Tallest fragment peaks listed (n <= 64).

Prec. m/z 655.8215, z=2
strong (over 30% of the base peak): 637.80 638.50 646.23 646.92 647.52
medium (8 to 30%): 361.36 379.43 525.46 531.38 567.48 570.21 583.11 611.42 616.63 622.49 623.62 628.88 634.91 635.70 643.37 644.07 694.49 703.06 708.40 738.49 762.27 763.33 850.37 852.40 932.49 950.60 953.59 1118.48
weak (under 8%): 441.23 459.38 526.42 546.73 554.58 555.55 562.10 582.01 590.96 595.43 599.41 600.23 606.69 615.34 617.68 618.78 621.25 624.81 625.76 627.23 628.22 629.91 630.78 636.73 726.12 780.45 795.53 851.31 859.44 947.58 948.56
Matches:
1) GADNTGTYGLSVR | 0.99
Modifications: none
Monoisotopic mass: 1309.6262 Da
Error: +1.7 ppm
Intensity explained: 31%
Neutral mass: 1309.628 Da
Residues the ladder does not order: G1-N4, G9-L10, S11-R13
Interpreted peaks: 361.36 [y3], 531.38 [y5], 694.49 [y6], 795.53 [y7], 852.40 [y8], 953.59 [y9], 459.38 [b5], 780.45 [b8], 950.60 [b10], 441.23 [b5-H2O], 599.41 [b7-H2O], 762.27 [b8-H2O], 932.49 [b10-H2O], 1118.48 [b12-H2O], 646.92 [prec-H2O²⁺]

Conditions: Species listed for the study: Bathymodiolus thermophilus and Bathymodiolus azoricus. Recorded for this sample: material: gill tissue. The digest was prepared with trypsin. Fragment m/z values are accurate only to about 0.5.